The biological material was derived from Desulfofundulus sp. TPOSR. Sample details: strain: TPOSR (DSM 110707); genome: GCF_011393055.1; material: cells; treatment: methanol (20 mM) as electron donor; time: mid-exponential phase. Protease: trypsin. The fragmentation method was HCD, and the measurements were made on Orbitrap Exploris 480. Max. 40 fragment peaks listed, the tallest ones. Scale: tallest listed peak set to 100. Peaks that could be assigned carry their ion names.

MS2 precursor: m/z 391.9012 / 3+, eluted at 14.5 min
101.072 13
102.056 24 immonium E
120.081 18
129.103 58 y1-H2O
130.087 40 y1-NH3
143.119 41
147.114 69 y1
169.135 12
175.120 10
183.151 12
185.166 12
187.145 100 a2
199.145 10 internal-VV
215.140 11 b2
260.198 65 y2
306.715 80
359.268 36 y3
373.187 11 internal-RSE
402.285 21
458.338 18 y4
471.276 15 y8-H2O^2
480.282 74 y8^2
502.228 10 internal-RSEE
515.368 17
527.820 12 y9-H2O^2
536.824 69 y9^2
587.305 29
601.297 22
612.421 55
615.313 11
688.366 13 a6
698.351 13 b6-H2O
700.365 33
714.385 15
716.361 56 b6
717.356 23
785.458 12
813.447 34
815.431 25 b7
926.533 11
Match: TIRSEEVVLK
Assignment confidence: 99%
Mods: none; Elemental formula: C51H92N14O17; Calculated mass: 1172.6765 Da; Error: +4.5 ppm; Bonds covered: 6 of 9; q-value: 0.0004; Observed mass: 1172.682 Da